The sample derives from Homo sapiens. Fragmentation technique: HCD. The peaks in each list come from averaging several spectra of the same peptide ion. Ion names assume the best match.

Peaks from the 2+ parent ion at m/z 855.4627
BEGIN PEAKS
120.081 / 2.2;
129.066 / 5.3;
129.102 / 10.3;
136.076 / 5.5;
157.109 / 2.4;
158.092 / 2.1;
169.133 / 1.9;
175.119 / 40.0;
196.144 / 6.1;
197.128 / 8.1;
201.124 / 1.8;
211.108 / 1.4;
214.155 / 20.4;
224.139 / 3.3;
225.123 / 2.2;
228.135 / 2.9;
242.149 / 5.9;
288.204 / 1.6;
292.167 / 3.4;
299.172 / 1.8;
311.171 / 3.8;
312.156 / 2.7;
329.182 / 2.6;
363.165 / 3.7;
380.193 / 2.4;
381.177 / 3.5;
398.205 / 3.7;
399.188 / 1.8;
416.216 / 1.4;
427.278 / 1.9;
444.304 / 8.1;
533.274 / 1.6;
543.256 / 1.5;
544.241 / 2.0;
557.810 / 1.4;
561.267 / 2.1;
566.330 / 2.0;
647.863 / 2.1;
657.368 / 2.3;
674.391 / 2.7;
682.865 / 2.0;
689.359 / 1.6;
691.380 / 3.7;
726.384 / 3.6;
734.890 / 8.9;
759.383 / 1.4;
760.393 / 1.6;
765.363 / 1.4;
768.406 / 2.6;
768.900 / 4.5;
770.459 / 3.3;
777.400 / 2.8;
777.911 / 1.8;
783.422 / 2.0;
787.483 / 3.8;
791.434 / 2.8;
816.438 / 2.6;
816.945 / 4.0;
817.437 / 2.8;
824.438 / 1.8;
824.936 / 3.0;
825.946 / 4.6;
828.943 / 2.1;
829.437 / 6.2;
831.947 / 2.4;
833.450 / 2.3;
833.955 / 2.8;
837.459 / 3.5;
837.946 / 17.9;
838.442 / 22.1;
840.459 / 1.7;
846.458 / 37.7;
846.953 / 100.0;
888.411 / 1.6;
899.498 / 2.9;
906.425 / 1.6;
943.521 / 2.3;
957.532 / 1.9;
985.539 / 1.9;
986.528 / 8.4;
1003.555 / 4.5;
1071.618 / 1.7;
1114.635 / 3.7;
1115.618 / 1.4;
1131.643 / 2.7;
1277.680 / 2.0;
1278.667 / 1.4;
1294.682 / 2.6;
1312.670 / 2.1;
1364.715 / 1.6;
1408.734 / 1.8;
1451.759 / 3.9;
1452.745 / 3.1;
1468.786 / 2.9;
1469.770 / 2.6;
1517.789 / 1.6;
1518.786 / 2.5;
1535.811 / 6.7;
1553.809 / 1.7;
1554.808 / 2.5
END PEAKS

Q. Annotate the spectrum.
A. 136.08 is imm Y, 157.11 is y1-H2O, 158.09 is y1-NH3, 175.12 is y1, 201.12 is int. IS, 214.16 is a2, 224.14 is b2-H2O, 225.12 is b2-NH3, 242.15 is b2, 292.17 is int. YK, 311.17 is b3-H2O, 312.16 is b3-NH3, 329.18 is b3, 398.21 is b4-H2O, 399.19 is b4-NH3, 416.22 is b4, 427.28 is y3-NH3, 444.30 is y3, 557.81 is y9-NH3(2+), 561.27 is b5-H2O, 566.33 is y9(2+), 647.86 is y10(2+), 657.37 is y5-NH3, 674.39 is y5, 682.87 is y11-NH3(2+), 689.36 is b6-H2O, 691.38 is y11(2+), 726.38 is y12-NH3(2+), 734.89 is y12(2+), 768.41 is b13(2+), 768.90 is b13(2+) iso1, 770.46 is y6-NH3, 787.48 is y6, 791.43 is y13(2+), 846.46 is prec-H2O(2+), 846.95 is prec-NH3(2+), 899.50 is y7-NH3, 906.43 is b8-NH3, 985.54 is y8-H2O, 986.53 is y8-NH3, 1003.56 is y8, 1114.64 is y9-NH3, 1131.64 is y9, 1277.68 is y10-NH3, 1278.67 is y10-NH3 iso1, 1364.72 is y11-NH3, 1451.76 is y12-NH3, 1452.75 is y12-NH3 iso1, 1468.79 is y12, 1469.77 is y12 iso1, 1517.79 is b13-H2O, 1518.79 is b13-NH3, 1535.81 is b13

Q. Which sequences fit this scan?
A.
* QISSYKSEITELRR: very strong

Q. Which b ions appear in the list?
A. b2, b3, b4 and b13.

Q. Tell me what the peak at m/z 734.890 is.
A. What appears at m/z 734.890 is y12(2+), namely the last 12 residues (SSYKSEITELRR), charge 2+.

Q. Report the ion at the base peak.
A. m/z 846.953, ion prec-NH3(2+), the whole peptide after loss of ammonia.

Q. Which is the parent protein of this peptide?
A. Keratin, type I cytoskeletal 10 (KRT10, P13645), residues 357 to 370.